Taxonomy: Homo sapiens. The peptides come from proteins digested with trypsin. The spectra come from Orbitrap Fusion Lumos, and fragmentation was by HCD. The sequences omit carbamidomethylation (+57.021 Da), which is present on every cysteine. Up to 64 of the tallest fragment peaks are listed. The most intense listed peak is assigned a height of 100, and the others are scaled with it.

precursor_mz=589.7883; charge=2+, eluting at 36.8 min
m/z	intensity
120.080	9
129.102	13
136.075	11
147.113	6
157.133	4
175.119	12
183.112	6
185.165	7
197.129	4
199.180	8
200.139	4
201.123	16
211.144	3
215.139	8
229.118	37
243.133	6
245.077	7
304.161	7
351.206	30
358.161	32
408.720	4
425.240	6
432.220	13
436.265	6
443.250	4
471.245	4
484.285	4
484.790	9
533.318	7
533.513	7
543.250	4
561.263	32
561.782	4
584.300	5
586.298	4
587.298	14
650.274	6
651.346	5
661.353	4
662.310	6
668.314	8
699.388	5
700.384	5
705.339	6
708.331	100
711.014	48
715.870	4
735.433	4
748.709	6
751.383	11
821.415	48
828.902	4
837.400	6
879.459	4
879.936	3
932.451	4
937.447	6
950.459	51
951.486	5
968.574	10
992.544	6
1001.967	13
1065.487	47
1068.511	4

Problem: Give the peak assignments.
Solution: [(175.12, "y1"), (304.16, "y2"), (432.22, "y3"), (561.26, "y4"), (708.33, "y5"), (821.42, "y6"), (950.46, "y7"), (1065.49, "y8"), (229.12, "b2"), (358.16, "b3"), (471.25, "b4"), (543.25, "y4-H2O"), (932.45, "y7-H2O"), (201.12, "a2"), (443.25, "a4"), (215.14, "internal EL-CO"), (243.13, "internal EL"), (245.08, "internal DE"), (120.08, "F immonium")]

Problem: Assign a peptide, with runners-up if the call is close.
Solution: LDELFEQER
Conf.: secure

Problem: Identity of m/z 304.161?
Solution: m/z: 304.161 | Ion: y2 | Description: the last 2 residues (ER), charge 1+